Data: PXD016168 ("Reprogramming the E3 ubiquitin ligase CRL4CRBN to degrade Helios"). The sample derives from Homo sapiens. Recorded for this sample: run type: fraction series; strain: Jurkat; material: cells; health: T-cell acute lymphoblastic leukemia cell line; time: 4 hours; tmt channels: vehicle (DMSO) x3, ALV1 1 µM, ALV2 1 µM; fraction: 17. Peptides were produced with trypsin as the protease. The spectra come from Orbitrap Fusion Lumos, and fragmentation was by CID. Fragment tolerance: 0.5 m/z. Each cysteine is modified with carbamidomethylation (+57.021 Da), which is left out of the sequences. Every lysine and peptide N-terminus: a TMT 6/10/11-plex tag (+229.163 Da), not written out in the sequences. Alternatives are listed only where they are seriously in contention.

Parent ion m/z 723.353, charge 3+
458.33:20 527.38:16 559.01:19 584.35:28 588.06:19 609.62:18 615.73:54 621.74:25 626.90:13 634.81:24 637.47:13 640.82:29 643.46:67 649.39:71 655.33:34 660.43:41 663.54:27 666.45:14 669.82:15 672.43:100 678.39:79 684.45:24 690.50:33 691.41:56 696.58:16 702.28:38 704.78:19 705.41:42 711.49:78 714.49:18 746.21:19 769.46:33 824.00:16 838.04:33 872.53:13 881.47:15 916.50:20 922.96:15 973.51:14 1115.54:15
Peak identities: b2 458.33, b3-H2O or b7²⁺ 527.38, b8²⁺ 584.35, y16³⁺ 609.62, y11²⁺ 626.90, b9²⁺ 640.82, b4 660.43, b10²⁺ 704.78, b11²⁺ 769.46, b12²⁺ 838.04, b13-H2O²⁺ 872.53, b13²⁺ 881.47, b6 916.50, b14-H2O²⁺ 922.96, b15-H2O²⁺ 973.51, y10 1115.54
ID: LDSDQQHNLQEHSTTSV [0.99]
Chemical formula: C86[13C]4H143N26[15N]O35 | Calculated monoisotopic mass: 2167.0344 Da | Bond coverage: 11 of 16 | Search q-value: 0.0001 | Measured neutral mass: 2167.037 Da | Residues whose order the peaks leave open: S3-D4, T14-V17